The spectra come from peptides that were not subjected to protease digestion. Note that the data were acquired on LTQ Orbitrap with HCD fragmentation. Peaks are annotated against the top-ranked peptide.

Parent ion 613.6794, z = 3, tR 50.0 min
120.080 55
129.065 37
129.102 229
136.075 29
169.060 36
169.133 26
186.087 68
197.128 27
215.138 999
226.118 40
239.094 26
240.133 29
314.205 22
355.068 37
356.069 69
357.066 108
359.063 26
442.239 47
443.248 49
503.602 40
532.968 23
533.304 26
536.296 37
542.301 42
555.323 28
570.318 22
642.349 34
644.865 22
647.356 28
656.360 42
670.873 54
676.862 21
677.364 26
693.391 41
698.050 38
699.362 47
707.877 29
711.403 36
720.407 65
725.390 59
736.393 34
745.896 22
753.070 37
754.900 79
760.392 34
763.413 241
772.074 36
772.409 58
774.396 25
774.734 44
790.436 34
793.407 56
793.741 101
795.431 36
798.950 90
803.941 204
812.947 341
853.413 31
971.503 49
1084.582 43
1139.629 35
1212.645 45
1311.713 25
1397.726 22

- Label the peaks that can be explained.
  215.14,y2
812.95,b14++
763.41,b13++
803.94,b14-H2O++
754.90,b13-NH3++
186.09,b2
699.36,b12++
442.24,b4
169.06,b2-NH3
1139.63,b9
642.35,b11++
555.32,b5
197.13,y2-H2O
1397.73,b12
314.21,y3
570.32,b9++

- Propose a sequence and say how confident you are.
  GQKQIWRIEGSNKVPV
Match confidence: 0.99
Lower-ranked matches: none close

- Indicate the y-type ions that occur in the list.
  y2 and y3.

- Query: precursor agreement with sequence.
  The error is +0.1 ppm, given a calculated m/z of 613.6794.

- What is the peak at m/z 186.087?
  The signal at m/z 186.087 is annotated b2: the first 2 residues (GQ), charge 1+.

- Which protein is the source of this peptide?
  Gelsolin (GSN, P06396), residues 445 to 460.